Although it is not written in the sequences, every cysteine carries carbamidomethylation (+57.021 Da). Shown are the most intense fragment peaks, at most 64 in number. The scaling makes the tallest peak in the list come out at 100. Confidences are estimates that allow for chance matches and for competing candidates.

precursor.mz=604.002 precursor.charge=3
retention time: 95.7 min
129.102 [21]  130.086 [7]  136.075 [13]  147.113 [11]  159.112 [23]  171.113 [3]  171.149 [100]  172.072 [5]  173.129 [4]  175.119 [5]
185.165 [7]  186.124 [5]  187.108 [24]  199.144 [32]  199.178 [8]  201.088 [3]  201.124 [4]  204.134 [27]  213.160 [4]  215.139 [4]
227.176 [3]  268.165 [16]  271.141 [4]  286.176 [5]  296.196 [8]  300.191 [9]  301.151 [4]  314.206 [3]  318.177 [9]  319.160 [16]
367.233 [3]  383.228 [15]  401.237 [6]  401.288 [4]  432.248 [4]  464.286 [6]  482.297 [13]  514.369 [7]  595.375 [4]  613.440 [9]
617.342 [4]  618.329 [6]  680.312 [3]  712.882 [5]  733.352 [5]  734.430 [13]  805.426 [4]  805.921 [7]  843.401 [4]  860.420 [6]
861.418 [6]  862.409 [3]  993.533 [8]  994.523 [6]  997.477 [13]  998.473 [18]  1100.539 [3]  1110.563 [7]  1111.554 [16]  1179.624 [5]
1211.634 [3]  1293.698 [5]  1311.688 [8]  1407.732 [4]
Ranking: unknown
Precursor neutral mass: 1808.984 Da

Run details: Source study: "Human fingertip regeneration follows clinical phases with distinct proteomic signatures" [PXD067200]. Source organism: Homo sapiens. Experimental condition: material: wound fluid; clinical group: fingertip amputation wound; treatment: silicone finger cap. Digestion protease: trypsin. Spectra from Q Exactive HF.